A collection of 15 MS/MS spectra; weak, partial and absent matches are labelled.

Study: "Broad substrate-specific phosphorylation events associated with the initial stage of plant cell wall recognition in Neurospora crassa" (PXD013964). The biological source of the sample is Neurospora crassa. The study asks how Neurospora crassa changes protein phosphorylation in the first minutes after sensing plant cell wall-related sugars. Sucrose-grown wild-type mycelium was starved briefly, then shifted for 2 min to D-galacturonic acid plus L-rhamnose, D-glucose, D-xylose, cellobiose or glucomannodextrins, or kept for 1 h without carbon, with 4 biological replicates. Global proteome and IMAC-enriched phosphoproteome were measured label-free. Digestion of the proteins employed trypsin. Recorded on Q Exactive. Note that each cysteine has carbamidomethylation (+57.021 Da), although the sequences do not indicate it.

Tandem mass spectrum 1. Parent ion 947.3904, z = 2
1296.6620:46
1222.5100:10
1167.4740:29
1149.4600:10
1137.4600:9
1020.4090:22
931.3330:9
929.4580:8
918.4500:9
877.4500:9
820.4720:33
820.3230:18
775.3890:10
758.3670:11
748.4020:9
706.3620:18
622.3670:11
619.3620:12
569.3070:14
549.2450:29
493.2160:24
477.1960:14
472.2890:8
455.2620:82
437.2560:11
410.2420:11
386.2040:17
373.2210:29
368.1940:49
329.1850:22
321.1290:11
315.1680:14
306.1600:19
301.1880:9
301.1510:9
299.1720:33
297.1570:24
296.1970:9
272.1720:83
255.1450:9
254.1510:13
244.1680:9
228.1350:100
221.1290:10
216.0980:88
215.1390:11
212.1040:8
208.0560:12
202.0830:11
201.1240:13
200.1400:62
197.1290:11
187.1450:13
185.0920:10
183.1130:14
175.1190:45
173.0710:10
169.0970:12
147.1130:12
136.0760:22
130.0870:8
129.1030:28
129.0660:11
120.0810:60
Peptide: TNLSNVFAES[Phospho]SDNEMR 75%; or TNLSNVFAESS[Phospho]DNEMR 25%
Precursor neutral mass: 1892.766 Da
Fragment matches under the best match:
- 120.0810: imm(F)
- 175.1190: y1
- 216.0980: b2
- 297.1570: int(NLS-18)
- 301.1510: int(SNV)
- 301.1880: a3
- 306.1600: y2
- 315.1680: int(NLS)
- 329.1850: b3
- 549.2450: y4
- 820.3230: y7-98
- 1020.4090: y9-98
- 1167.4740: y10-98

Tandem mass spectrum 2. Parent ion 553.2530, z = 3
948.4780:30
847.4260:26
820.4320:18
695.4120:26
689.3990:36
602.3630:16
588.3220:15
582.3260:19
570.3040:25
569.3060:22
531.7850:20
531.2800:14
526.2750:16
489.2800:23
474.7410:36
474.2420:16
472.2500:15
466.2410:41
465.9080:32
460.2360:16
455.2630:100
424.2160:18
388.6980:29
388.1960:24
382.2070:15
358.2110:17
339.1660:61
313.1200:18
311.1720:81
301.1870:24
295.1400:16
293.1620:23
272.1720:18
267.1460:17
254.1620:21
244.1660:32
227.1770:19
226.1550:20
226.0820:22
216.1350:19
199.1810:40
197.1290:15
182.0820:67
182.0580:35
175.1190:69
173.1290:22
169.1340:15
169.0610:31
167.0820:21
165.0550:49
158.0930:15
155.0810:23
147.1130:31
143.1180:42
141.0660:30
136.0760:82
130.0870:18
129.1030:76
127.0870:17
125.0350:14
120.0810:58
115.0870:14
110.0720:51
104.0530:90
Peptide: QPY[Phospho]QLTEDYPVPK 90%
Modified residues: phosphorylation on Y3
Molecular formula: C73H109N16O26P
Mass error: -3.9 ppm
Precursor neutral mass: 1656.737 Da
Fragment matches:
- 129.1030: y1-18
- 130.0870: y1-17
- 136.0760: imm(Y)
- 147.1130: y1
- 226.1550: y2-18
- 244.1660: y2
- 424.2160: y7^2
- 474.7410: y8^2
- 531.2800: y9^2
- 847.4260: y7
- 948.4780: y8

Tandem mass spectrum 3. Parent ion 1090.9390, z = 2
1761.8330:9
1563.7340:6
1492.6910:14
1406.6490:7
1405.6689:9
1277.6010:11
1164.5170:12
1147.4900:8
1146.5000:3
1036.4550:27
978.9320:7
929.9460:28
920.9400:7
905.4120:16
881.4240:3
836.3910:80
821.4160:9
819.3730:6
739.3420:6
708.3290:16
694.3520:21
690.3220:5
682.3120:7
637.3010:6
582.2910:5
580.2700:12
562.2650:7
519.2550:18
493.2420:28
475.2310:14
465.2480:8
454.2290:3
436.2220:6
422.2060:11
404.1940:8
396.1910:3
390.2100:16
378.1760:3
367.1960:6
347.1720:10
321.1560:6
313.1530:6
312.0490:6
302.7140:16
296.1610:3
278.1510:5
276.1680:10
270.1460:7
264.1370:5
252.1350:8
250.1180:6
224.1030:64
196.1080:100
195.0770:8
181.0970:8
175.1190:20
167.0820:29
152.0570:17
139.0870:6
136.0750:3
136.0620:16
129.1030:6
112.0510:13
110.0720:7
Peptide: GS[Phospho]PPTASGALQMS[Phospho]PGYENTR 99%
Modified residues: phosphorylation on S2 and phosphorylation on S13
Molecular formula: C84H135N25O37P2S
Mass error: -0.6 ppm
Precursor neutral mass: 2179.863 Da
Fragment matches:
- 136.0750: imm(Y)
- 175.1190: y1
- 224.1030: b3-98
- 252.1350: int(PTA-18)
- 270.1460: int(PTA)
- 276.1680: y2
- 278.1510: int(PPT-18)
- 296.1610: int(PPT)
- 321.1560: b4-98
- 367.1960: int(PPTA)
- 390.2100: y3
- 422.2060: b5-98
- 454.2290: int(PPTAS)
- 493.2420: b6-98
- 519.2550: y4
- 580.2700: b7-98
- 637.3010: b8-98
- 682.3120: y5
- 708.3290: b9-98
- 739.3420: y6
- 819.3730: y7-17
- 821.4160: b10-98
- 836.3910: y7
- 881.4240: y17-98^2
- 905.4120: y8-98
- 929.9460: y18-98^2
- 978.9320: y18^2
- 1036.4550: y9-98
- 1164.5170: y10-98
- 1277.6010: y11-98
- 1405.6689: y13-98
- 1492.6910: y14-98
- 1563.7340: y15-98
- 1761.8330: y17-98

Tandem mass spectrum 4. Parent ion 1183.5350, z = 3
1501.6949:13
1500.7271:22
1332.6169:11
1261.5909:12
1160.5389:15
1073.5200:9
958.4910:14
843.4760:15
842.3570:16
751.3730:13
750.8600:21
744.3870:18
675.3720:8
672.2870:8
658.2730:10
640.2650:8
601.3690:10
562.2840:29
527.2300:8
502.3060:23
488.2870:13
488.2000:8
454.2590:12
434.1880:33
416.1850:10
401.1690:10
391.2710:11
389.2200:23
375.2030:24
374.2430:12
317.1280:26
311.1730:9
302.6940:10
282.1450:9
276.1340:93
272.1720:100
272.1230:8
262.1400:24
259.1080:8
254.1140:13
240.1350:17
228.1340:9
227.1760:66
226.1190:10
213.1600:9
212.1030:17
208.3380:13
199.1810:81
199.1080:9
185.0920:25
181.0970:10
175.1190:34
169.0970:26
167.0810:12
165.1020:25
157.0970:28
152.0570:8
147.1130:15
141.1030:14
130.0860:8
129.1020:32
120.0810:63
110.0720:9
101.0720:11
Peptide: LIFQVCGVSSPSPSSESSTPAATSDDVS[Phospho]IKGDDK 90%
Modified residues: phosphorylation on S28
Molecular formula: C145H235N38O61PS
Mass error: -2.3 ppm
Precursor neutral mass: 3547.583 Da
Fragment matches:
- 101.0720: imm(Q)
- 120.0810: imm(F)
- 129.1020: y1-18
- 130.0860: y1-17
- 141.1030: int(PA-28)
- 147.1130: y1
- 157.0970: int(GV)
- 167.0810: int(SP-18)
- 169.0970: int(PA)
- 181.0970: int(TP-18)
- 185.0920: int(SP)
- 199.1080: int(TP)
- 199.1810: a2
- 227.1760: b2
- 228.1340: int(QV)
- 240.1350: int(PAA)
- 254.1140: int(SSP-18)
- 262.1400: y2
- 272.1230: int(SSP)
- 276.1340: int(FQ)
- 282.1450: int(PSP)
- 317.1280: int(VCG)
- 374.2430: b3
- 375.2030: int(FQV)
- 389.2200: int(IFQ)
- 401.1690: int(PSSE)
- 416.1850: y4-18
- 434.1880: y4
- 488.2000: int(PSSES)
- 488.2870: int(IFQV)
- 502.3060: b4
- 562.2840: y5
- 601.3690: b5
- 675.3720: y6
- 744.3870: b6-17
- 750.8600: y15-98^2
- 842.3570: y7
- 958.4910: y9-98
- 1073.5200: y10-98
- 1160.5389: y11-98
- 1261.5909: y12-98
- 1332.6169: y13-98
- 1500.7271: y15-98

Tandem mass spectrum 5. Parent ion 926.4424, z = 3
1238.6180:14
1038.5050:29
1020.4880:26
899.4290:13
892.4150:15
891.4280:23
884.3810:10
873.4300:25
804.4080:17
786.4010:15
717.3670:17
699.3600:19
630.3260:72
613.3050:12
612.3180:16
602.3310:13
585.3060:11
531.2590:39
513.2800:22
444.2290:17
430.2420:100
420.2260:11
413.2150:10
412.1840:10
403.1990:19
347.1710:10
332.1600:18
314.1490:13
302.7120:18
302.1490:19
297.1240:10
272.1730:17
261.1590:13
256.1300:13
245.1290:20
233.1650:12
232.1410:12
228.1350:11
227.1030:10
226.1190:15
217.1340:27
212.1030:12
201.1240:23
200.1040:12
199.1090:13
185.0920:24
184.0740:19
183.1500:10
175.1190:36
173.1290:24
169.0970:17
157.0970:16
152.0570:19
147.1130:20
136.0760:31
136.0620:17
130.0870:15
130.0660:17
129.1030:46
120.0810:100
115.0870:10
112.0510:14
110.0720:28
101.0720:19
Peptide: SPFAQVPGTSS[Phospho]PFGVSIFSSWTPTGR 60%; or SPFAQVPGTS[Phospho]SPFGVSIFSSWTPTGR 20%; or SPFAQVPGT[Phospho]SSPFGVSIFSSWTPTGR 5%; or something unlisted 15%
Precursor neutral mass: 2776.305 Da
Fragment matches under the best match:
- 101.0720: imm(Q)
- 120.0810: imm(F)
- 157.0970: a2
- 173.1290: int(SI-28)
- 175.1190: y1
- 185.0920: b2
- 199.1090: int(TP)
- 200.1040: int(AQ)
- 201.1240: int(SI)
- 217.1340: int(PF-28)
- 228.1350: int(QV)
- 232.1410: y2
- 233.1650: int(IF-28)
- 245.1290: int(PF)
- 256.1300: int(PGT)
- 261.1590: int(IF)
- 302.1490: int(PFG)
- 314.1490: b3-18
- 332.1600: b3
- 347.1710: int(FAQ)
- 403.1990: b4
- 413.2150: y4-17
- 430.2420: y4
- 513.2800: y5-18
- 531.2590: b5
- 602.3310: a6
- 612.3180: b6-18
- 613.3050: b6-17
- 630.3260: b6
- 699.3600: y6-18
- 717.3670: y6
- 786.4010: y7-18
- 804.4080: y7
- 873.4300: y8-18
- 891.4280: y8
- 1020.4880: y9-18
- 1038.5050: y9
- 1238.6180: y11

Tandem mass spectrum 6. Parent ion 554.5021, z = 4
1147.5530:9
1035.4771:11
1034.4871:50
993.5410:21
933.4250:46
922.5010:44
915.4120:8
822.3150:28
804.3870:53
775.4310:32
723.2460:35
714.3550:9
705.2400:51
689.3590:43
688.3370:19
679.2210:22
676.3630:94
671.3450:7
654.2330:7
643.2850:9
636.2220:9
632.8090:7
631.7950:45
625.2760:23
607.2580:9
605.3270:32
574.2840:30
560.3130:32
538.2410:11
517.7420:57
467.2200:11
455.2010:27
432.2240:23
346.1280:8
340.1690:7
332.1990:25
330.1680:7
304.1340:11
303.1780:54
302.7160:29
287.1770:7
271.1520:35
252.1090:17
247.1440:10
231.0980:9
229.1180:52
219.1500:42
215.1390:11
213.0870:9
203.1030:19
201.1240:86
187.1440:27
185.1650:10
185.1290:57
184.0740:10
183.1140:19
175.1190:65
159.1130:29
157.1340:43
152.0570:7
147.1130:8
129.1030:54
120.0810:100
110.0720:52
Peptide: RNS[Phospho]DTSVLDLTEDEKEQR 95%
Modified residues: phosphorylation on S3
Molecular formula: C85H144N27O40P
Mass error: -0.4 ppm
Precursor neutral mass: 2213.979 Da
Fragment matches:
- 175.1190: y1
- 271.1520: b2
- 303.1780: y2
- 330.1680: int(DLT)
- 340.1690: b3-98
- 346.1280: int(TED)
- 432.2240: y3
- 455.2010: b4-98
- 467.2200: y7^2
- 517.7420: y8^2
- 560.3130: y4
- 574.2840: y9^2
- 631.7950: y10^2
- 636.2220: b5-18
- 643.2850: b6-98
- 654.2330: b5
- 671.3450: y5-18
- 688.3370: y11^2
- 689.3590: y5
- 723.2460: b6-18
- 804.3870: y6
- 822.3150: b7-18
- 915.4120: y7-18
- 933.4250: y7
- 1034.4871: y8
- 1147.5530: y9

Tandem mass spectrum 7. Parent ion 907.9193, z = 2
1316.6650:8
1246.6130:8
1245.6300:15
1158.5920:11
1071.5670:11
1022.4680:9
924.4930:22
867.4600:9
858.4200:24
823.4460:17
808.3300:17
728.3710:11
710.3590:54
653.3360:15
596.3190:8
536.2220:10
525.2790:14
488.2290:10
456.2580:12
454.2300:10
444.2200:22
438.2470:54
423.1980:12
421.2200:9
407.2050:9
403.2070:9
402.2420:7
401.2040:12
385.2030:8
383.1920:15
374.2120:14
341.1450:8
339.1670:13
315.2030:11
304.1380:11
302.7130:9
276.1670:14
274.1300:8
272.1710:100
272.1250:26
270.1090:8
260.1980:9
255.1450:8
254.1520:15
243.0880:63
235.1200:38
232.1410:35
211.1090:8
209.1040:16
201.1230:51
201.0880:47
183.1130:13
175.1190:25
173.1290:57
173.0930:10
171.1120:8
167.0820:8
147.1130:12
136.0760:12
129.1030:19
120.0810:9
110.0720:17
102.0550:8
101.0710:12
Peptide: SIAEASSFTLGGASPS[Phospho]PR 95%
Modified residues: phosphorylation on S16
Molecular formula: C74H120N21O30P
Mass error: -0.4 ppm
Precursor neutral mass: 1813.824 Da
Fragment matches:
- 102.0550: imm(E)
- 120.0810: imm(F)
- 171.1120: int(LG)
- 173.0930: int(AE-28)
- 173.1290: a2
- 175.1190: y1
- 183.1130: b2-18
- 201.0880: int(AE)
- 201.1230: b2
- 254.1520: b3-18
- 255.1450: y2-17
- 272.1250: int(AEA)
- 272.1710: y2
- 383.1920: b4-18
- 401.2040: b4
- 438.2470: y4-98
- 454.2300: b5-18
- 525.2790: y5-98
- 536.2220: y4
- 596.3190: y6-98
- 653.3360: y7-98
- 710.3590: y8-98
- 808.3300: y8
- 823.4460: y9-98
- 924.4930: y10-98
- 1022.4680: y10
- 1071.5670: y11-98
- 1158.5920: y12-98
- 1245.6300: y13-98
- 1316.6650: y14-98

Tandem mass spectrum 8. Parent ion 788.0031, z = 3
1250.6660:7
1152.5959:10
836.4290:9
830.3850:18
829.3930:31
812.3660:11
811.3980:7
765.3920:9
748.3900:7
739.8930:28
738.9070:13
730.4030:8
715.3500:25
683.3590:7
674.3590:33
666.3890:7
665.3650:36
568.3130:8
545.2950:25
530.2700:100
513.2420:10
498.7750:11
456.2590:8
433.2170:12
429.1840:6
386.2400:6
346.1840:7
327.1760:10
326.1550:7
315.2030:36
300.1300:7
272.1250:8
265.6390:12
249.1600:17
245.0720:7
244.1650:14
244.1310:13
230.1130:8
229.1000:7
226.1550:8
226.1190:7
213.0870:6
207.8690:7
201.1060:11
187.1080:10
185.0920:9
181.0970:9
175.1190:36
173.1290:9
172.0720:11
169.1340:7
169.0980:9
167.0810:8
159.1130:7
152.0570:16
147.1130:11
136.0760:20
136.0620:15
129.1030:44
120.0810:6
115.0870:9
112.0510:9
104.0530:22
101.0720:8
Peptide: LYDGVSPSTSMDS[Phospho]INGQPSGNR 35%; or LYDGVS[Phospho]PSTSMDSINGQPSGNR 30%; or LYDGVSPSTS[Phospho]MDSINGQPSGNR 10%; or LYDGVSPS[Phospho]TSMDSINGQPSGNR 5%; or something unlisted 20%
Precursor neutral mass: 2360.987 Da
Fragment matches under the best match:
- 101.0720: imm(Q)
- 104.0530: imm(M)
- 136.0760: imm(Y)
- 175.1190: y1
- 226.1190: int(GVS-18)
- 244.1310: int(GVS)
- 249.1600: a2
- 265.6390: y5^2
- 272.1250: int(DGV)
- 300.1300: int(NGQ)
- 346.1840: y3
- 433.2170: y4
- 513.2420: y5-17
- 530.2700: y5
- 715.3500: y7
- 812.3660: y8-17
- 829.3930: y8

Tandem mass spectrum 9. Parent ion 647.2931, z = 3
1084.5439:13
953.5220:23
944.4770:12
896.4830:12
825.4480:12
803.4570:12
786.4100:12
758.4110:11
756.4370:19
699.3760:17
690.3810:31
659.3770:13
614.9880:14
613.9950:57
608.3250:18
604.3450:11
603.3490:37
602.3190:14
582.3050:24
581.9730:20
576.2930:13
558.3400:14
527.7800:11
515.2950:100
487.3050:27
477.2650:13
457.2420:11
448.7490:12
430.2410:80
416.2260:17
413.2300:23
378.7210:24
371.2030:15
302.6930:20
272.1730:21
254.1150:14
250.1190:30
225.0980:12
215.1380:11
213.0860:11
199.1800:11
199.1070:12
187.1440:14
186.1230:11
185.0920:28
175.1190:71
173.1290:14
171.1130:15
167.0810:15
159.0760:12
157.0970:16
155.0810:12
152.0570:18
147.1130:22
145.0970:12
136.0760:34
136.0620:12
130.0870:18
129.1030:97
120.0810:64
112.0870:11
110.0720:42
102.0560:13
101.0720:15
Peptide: LGSSHSNADS[Phospho]TLSPSSGKK 30%; or LGS[Phospho]SHSNADSTLSPSSGKK 15%; or LGSS[Phospho]HSNADSTLSPSSGKK 15%; or LGSSHS[Phospho]NADSTLSPSSGKK 10%; or something unlisted 30%
Precursor neutral mass: 1938.857 Da
Fragment matches under the best match:
- 110.0720: imm(H)
- 129.1030: y1-18
- 130.0870: y1-17
- 147.1130: y1
- 171.1130: b2
- 603.3490: y6
- 690.3810: y7
- 803.4570: y8

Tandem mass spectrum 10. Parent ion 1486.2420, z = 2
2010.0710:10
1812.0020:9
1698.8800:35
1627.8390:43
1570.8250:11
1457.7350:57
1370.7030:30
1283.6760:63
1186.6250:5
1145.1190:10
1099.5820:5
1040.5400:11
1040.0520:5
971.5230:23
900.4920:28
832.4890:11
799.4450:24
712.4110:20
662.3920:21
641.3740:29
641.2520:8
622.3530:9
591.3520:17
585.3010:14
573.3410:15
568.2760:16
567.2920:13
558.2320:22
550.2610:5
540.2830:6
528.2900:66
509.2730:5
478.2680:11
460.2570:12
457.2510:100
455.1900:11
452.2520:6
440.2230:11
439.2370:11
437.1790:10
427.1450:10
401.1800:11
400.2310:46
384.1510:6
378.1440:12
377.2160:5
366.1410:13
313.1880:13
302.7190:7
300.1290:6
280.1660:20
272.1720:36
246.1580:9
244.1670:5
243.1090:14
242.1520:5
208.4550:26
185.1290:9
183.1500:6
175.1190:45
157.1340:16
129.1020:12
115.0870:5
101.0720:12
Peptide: AIQNGTPLS[Phospho]PTLAGISSPSQATSALAGPGAR 95%
Modified residues: phosphorylation on S9
Molecular formula: C123H208N37O46P
Mass error: -3.9 ppm
Precursor neutral mass: 2970.469 Da
Fragment matches:
- 101.0720: imm(Q)
- 157.1340: a2
- 175.1190: y1
- 185.1290: b2
- 242.1520: int(IQ)
- 243.1090: int(QN)
- 246.1580: y2
- 300.1290: int(QNG)
- 313.1880: b3
- 378.1440: int(PLS[Phospho])
- 400.2310: y4
- 401.1800: int(QNGT)
- 440.2230: y5-17
- 457.2510: y5
- 528.2900: y6
- 567.2920: b6-18
- 568.2760: b6-17
- 585.3010: b6
- 641.3740: y7
- 712.4110: y8
- 799.4450: y9
- 900.4920: y10
- 971.5230: y11
- 1040.0520: y23-98^2
- 1099.5820: y12
- 1145.1190: y25-98^2
- 1186.6250: y13
- 1283.6760: y14
- 1370.7030: y15
- 1457.7350: y16
- 1570.8250: y17
- 1627.8390: y18
- 1698.8800: y19
- 2010.0710: y22

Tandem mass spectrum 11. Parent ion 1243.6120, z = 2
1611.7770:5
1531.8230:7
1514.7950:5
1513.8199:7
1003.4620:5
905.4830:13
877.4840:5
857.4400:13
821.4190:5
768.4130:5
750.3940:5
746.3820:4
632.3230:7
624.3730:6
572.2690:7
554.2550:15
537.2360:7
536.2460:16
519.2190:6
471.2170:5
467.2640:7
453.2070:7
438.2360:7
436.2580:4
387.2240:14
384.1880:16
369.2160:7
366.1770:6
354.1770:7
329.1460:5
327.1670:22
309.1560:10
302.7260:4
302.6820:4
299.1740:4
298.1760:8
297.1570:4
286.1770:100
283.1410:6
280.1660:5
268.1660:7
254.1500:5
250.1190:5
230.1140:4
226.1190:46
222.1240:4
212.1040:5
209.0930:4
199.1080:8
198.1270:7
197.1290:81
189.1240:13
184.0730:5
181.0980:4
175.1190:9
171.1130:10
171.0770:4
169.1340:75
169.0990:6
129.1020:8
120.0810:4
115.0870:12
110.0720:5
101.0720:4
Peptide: AVNS[Phospho]LSTLHPVTESLPQTGSTPVA 30%; or AVNSLST[Phospho]LHPVTESLPQTGSTPVA 25%; or AVNSLS[Phospho]TLHPVTESLPQTGSTPVA 25%; or AVNSLSTLHPVTES[Phospho]LPQTGSTPVA 5%
Precursor neutral mass: 2485.209 Da
Fragment matches under the best match:
- 101.0720: imm(Q)
- 110.0720: imm(H)
- 171.1130: b2
- 189.1240: y2
- 268.1660: y3-18
- 280.1660: int(PVT-18)
- 286.1770: y3
- 298.1760: int(PVT)
- 309.1560: int(PQT-18)
- 327.1670: int(PQT)
- 354.1770: b4-98
- 369.2160: y4-18
- 384.1880: int(PQTG)
- 387.2240: y4
- 467.2640: b5-98
- 471.2170: int(PQTGS)
- 572.2690: int(PQTGST)
- 632.3230: y7
- 857.4400: y9
- 905.4830: b9-98
- 1003.4620: b9
- 1531.8230: b15-98
- 1611.7770: b15-18

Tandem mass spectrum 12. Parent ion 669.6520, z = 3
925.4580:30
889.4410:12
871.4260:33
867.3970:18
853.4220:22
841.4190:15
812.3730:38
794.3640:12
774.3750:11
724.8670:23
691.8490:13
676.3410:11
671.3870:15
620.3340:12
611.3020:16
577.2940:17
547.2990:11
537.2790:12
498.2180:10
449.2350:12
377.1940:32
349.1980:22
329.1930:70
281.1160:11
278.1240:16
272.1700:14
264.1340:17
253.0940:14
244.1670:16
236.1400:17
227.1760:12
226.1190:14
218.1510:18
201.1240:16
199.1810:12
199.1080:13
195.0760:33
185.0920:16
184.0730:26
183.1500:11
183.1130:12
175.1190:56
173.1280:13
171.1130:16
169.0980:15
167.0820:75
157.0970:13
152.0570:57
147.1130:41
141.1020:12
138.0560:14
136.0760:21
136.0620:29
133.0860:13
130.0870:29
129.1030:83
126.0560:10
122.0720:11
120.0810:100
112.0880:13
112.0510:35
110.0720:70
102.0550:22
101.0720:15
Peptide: LCSHLSNILPSTS[Phospho]STPGR 20%; or LCSHLSNILPS[Phospho]TSSTPGR 20%; or LCSHLSNILPSTSST[Phospho]PGR 15%; or LCSHLSNILPST[Phospho]SSTPGR 15%; or something unlisted 30%
Precursor neutral mass: 2005.934 Da
Fragment matches under the best match:
- 110.0720: imm(H)
- 112.0880: imm(R-17)
- 175.1190: y1
- 329.1930: y3
- 498.2180: b4
- 611.3020: b5
- 774.3750: y8-98
- 794.3640: b7-18
- 812.3730: b7
- 871.4260: y9-98
- 925.4580: b8

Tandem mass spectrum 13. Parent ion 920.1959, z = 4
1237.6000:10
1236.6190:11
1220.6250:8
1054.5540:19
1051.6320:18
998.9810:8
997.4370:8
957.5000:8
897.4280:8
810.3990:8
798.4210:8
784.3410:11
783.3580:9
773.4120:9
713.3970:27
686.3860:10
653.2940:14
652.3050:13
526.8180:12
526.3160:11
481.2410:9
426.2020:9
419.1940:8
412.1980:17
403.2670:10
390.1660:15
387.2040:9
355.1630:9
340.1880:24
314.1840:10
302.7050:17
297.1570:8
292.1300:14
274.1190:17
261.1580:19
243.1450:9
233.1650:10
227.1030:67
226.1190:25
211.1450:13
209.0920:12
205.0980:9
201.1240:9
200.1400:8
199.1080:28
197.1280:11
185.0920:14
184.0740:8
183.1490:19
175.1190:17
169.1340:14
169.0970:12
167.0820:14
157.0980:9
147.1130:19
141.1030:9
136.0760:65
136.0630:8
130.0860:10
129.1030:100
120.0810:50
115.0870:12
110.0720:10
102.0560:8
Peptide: GFSLPWQINDGVLGVPSFSPSSSPS[Phospho]PPSSPADAGKK 30%; or GFSLPWQINDGVLGVPSFS[Phospho]PSSSPSPPSSPADAGKK 25%; or GFSLPWQINDGVLGVPSFSPSSS[Phospho]PSPPSSPADAGKK 15%; or GFSLPWQINDGVLGVPS[Phospho]FSPSSSPSPPSSPADAGKK 10%; or something unlisted 20%
Precursor neutral mass: 3676.754 Da
Fragment matches under the best match:
- 120.0810: imm(F)
- 129.1030: y1-18
- 130.0860: y1-17
- 147.1130: y1
- 205.0980: b2
- 274.1190: b3-18
- 292.1300: b3
- 403.2670: y4
- 686.3860: y7
- 773.4120: y8
- 957.5000: y10
- 998.9810: y21-98^2
- 1054.5540: y11
- 1220.6250: y13-98

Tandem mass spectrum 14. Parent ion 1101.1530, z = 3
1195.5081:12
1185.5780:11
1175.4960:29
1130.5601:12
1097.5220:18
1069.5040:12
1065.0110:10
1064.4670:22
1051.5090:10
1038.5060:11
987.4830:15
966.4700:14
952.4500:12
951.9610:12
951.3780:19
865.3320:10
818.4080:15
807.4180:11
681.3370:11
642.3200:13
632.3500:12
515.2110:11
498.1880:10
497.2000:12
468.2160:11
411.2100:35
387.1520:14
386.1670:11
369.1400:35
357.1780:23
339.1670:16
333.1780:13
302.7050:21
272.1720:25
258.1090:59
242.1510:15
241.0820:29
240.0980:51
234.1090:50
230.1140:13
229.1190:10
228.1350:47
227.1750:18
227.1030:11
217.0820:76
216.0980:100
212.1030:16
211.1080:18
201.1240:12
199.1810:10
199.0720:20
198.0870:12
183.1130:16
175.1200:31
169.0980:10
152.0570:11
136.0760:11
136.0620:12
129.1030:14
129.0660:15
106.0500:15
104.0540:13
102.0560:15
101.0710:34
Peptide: RGQS[Phospho]GQGAELMPVADRPSTAT[Phospho]ALQEQEVQS 50%; or RGQS[Phospho]GQGAELMPVADRPS[Phospho]TATALQEQEVQS 20%; or RGQS[Phospho]GQGAELMPVADRPST[Phospho]ATALQEQEVQS 20%
Precursor neutral mass: 3300.437 Da
Fragment matches under the best match:
- 101.0710: imm(Q)
- 102.0560: imm(E)
- 104.0540: imm(M)
- 106.0500: y1
- 216.0980: y2-18
- 217.0820: y2-17
- 234.1090: y2
- 240.0980: int(GAE-18)
- 258.1090: int(GAE)
- 333.1780: y3
- 339.1670: int(QEV-18)
- 357.1780: int(QEV)
- 369.1400: int(EQE-18)
- 386.1670: int(QEQ)
- 387.1520: int(EQE)
- 411.2100: b4-98
- 515.2110: int(QEQE)
- 818.4080: b16-98^2
- 951.3780: b9
- 966.4700: b10-98
- 1064.4670: b10
- 1097.5220: b11-98
- 1185.5780: y11-98
- 1195.5081: b11

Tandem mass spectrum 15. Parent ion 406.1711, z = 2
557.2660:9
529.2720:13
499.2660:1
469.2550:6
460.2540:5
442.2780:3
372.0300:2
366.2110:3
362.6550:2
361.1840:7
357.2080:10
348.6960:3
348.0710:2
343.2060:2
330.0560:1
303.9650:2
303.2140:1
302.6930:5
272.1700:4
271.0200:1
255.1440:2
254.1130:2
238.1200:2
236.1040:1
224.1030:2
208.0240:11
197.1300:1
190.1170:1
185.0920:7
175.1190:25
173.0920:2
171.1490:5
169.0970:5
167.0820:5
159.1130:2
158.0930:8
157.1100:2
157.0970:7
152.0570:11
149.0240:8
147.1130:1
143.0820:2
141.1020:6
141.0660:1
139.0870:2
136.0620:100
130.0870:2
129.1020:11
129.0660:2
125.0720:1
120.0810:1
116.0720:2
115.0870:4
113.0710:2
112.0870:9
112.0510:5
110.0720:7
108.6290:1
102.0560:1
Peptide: SPS[Phospho]VADR 95%
Modified residues: phosphorylation on S3
Molecular formula: C29H51N10O15P
Mass error: +0.4 ppm
Precursor neutral mass: 810.328 Da
Fragment matches:
- 112.0870: imm(R-17)
- 157.0970: a2
- 157.1100: y1-18
- 158.0930: y1-17
- 167.0820: b2-18
- 175.1190: y1
- 185.0920: b2
- 254.1130: b3-98
- 361.1840: y3
- 362.6550: y6^2
- 460.2540: y4
- 529.2720: y5-98